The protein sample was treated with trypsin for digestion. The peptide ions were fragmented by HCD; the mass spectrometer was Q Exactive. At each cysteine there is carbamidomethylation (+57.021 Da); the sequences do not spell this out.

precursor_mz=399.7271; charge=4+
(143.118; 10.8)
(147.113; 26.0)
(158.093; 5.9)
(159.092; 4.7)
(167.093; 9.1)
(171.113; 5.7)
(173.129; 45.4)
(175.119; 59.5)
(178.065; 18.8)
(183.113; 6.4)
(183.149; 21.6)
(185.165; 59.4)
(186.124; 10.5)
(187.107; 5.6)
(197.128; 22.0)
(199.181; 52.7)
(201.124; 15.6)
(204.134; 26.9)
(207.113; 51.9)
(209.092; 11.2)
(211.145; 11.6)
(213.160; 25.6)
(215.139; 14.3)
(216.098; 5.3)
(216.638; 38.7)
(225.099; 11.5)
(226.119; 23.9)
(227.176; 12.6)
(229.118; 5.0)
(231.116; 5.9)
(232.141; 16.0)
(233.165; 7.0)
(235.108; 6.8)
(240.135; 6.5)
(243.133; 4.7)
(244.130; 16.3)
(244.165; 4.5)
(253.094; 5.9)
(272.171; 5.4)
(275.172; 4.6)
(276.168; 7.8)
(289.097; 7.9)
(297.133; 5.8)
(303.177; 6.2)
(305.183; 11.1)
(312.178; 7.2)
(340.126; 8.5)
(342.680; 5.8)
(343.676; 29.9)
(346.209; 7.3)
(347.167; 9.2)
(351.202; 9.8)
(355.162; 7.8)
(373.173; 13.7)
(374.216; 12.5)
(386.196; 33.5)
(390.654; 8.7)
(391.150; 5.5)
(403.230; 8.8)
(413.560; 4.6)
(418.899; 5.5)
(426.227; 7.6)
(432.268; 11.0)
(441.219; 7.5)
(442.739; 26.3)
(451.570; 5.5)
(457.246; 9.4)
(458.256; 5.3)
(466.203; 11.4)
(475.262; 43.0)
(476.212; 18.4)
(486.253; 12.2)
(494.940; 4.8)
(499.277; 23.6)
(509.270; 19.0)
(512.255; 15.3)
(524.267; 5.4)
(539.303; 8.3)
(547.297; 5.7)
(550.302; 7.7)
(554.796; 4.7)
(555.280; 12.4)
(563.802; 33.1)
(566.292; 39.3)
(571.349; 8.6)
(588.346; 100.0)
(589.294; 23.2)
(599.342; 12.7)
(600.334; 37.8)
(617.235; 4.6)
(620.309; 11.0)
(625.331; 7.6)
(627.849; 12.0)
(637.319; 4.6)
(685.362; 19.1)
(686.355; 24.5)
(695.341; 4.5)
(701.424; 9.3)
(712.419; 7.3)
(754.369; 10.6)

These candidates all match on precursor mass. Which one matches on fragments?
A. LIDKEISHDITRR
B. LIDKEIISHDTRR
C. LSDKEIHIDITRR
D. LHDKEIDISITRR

The answer is B.

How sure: high, 99%
Annotation:
158.093 y1-NH3
175.119 y1
199.181 a2
216.638 y3(2+)
227.176 b2
340.126 SHD internal
342.680 y5(2+)
355.162 DKE-H2O internal
373.173 DKE internal
386.196 y6(2+)
418.899 y10(3+)
432.268 y3
442.739 y7(2+)
457.246 y11(3+)
486.253 IDKE internal
494.940 y12(3+)
499.277 y8(2+)
547.297 y4
554.796 y9-H2O(2+)
563.802 y9(2+)
571.349 a5
599.342 b5
627.849 y10(2+)
685.362 y11(2+)
712.419 b6